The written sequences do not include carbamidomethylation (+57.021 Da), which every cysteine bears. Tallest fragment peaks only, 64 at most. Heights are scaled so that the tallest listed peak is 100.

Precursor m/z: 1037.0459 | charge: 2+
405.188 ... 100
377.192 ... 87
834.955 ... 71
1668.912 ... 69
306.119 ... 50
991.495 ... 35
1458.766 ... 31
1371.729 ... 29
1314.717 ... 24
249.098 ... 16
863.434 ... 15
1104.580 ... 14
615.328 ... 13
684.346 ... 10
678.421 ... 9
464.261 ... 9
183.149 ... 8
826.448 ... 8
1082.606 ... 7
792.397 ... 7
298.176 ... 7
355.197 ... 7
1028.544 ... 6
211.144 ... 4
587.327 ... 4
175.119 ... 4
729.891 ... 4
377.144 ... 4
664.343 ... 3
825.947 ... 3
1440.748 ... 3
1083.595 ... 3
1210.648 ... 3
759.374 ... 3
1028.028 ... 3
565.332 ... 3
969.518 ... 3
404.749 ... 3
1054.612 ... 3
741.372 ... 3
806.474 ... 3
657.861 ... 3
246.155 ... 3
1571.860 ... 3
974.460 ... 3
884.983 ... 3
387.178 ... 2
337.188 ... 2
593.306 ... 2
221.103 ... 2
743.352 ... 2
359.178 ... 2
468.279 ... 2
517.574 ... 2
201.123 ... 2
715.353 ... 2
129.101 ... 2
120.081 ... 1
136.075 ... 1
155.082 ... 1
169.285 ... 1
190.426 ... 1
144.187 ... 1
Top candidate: [Gln->pyro-Glu]-QHGVPLSGPLIQAQAEAFAR - firm, 99%
Formula: C93H145N27O27
Precursor error: -1.5 ppm
Intensity explained: 94%
Measured neutral mass: 2072.077 Da
Order taken from the database: Q1-H2, P9-L10, A17-F18
Fragment annotation: 175.119 is y_1 | 246.155 is y_2 | 464.261 is y_4 | 593.306 is y_5 | 664.343 is y_6 | 792.397 is y_7 | 863.434 is y_8 | 991.495 is y_9 | 1104.580 is y_10 | 1314.717 is y_12 | 657.861 is y_12 2+ | 1371.729 is y_13 | 1458.766 is y_14 | 729.891 is y_14 2+ | 1571.860 is y_15 | 1668.912 is y_16 | 834.955 is y_16 2+ | 249.098 is b_2 | 306.119 is b_3 | 405.188 is b_4 | 615.328 is b_6 | 759.374 is b_8 | 969.518 is b_10 | 1082.606 is b_11 | 1210.648 is b_12 | 974.460 is y_9-NH3 | 1440.748 is y_14-H2O | 825.947 is y_16-H2O 2+ | 826.448 is y_16-NH3 2+ | 387.178 is b_4-H2O | 684.346 is b_7-H2O | 741.372 is b_8-H2O | 221.103 is a_2 | 377.192 is a_4 | 587.327 is a_6 | 1028.028 is precursor-H2O 2+ | 1028.544 is precursor-NH3 2+ | 155.082 is int(GP) | 183.149 is int(PL-CO) | 201.123 is int(LS) | 211.144 is int(PL) | 298.176 is int(PLS) | 355.197 is int(PLSG) | 565.332 is int(PLSGPL) | 120.081 is F immonium

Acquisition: Sampled organism(s): Homo sapiens. Digestion was done with trypsin. Method used for fragmentation: HCD.